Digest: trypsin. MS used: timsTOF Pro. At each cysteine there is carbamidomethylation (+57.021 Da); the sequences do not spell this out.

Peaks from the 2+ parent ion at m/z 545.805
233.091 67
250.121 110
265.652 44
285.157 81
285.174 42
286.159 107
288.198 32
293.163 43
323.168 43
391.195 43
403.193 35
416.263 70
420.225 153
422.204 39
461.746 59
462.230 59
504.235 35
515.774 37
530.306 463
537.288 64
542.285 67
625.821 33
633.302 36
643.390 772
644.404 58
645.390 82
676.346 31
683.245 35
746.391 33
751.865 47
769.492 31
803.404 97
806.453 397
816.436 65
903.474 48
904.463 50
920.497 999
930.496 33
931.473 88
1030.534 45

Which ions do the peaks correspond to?
y3 +QIR = 416.263; y4 +N = 530.306; y5 +I = 643.390; y6 +Y = 806.453; y7 +N = 920.497; b3 +AVN = 285.157; b7 = 803.404; y7-NH3 = 903.474; parent-NH3^2+ = 537.288; internal-NYI = 391.195

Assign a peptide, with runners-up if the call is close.
AVNYINQIR [99%]

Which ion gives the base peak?
At m/z 920.497 the ion is y7, which denotes the last 7 residues (NYINQIR), charge 1+.

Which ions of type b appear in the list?
b3 and b7.

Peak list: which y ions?
y3, y4, y5, y6 and y7.

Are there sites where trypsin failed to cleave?
Missed sites: 0.